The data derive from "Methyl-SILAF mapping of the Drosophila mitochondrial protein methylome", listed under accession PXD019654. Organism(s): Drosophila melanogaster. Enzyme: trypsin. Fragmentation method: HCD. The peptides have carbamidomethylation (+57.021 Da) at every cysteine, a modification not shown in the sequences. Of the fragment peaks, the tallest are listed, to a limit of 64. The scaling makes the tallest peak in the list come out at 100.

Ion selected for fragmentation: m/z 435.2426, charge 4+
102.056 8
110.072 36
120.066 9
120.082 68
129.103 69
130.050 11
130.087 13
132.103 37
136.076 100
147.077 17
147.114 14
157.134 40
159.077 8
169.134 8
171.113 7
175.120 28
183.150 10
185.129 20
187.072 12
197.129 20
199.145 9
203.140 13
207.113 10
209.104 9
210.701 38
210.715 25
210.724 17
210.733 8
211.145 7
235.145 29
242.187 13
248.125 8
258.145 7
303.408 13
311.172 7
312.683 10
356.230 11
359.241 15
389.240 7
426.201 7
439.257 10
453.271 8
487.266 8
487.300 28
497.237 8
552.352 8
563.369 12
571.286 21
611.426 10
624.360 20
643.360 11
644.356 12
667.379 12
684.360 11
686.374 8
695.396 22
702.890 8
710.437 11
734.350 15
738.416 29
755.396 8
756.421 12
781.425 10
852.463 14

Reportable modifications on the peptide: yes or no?
Negative.

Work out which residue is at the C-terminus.
R (arginine).

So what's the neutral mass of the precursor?
The value is 1736.941 Da, the product of (m/z − 1.00728) and 4.

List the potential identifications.
#1 VYALDRDPLAHQLAR (0.99)

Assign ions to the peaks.
110.072 → Imm-H
136.076 → Imm-Y
175.120 → y1
235.145 → a2
312.683 → y5²⁺
359.241 → y3
453.271 → y8²⁺
487.300 → y4
624.360 → y5
695.396 → y6
702.890 → y12²⁺
738.416 → y13²⁺

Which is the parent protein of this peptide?
Probable methyltransferase-like protein 15 homolog (CG14683, Q9VGY5), residues 70 to 84.

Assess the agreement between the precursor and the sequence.
A theoretical m/z of 435.2403 puts the error at +5.2 ppm.

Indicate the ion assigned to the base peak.
You are looking at Imm-Y at m/z 136.076, which corresponds to the immonium ion of tyrosine.